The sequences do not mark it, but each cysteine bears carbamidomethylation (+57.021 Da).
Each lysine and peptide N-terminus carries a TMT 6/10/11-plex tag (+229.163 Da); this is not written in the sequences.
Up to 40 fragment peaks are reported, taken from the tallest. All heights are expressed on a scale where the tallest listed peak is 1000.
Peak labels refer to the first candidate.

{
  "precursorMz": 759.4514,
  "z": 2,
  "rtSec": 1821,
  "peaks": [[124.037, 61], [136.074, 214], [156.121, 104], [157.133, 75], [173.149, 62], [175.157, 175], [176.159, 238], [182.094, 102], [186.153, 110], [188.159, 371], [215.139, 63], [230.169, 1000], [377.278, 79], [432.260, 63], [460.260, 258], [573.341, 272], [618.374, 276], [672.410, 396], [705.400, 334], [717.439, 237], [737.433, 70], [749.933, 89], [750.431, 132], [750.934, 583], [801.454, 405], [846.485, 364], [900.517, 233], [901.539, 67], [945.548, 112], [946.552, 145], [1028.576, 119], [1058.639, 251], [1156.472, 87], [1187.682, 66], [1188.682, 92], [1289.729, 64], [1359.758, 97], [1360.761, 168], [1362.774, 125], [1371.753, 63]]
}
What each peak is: 618.374 [y3] | 717.439 [y4] | 846.485 [y5] | 945.548 [y6] | 1058.639 [y7] | 1187.682 [y8] | 460.260 [b2] | 573.341 [b3] | 672.410 [b4] | 801.454 [b5] | 900.517 [b6] | 1028.576 [b7] | 432.260 [a2] | 750.431 [precursor-H2O++] | 750.934 [precursor-NH3++] | 230.169 [intact tag] | 1188.682 [y8 M+1]
Assignment: TELVEVQNK (prob. 0.99)
Modified residues: only the fixed ones; Matched intensity: 62%; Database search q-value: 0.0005

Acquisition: EVs isolated from culture medium; proteins extracted with an exosome protein kit, reduced with DTT, alkylated with iodoacetamide, trypsin digested, C18 desalted, TMT labelled, HPLC fractionated, LC-MS/MS, MaxQuant. Conditions of this sample: organism: Haematococcus pluvialis; material: extracellular vesicles from culture medium; treatment: high light (350 µmol/m2/s) and sodium acetate (45 mM) stress; extract: exosome protein extraction kit, tryptic peptides; method: TMT labelling, HPLC fractionation, LC-MS/MS. Digested with trypsin.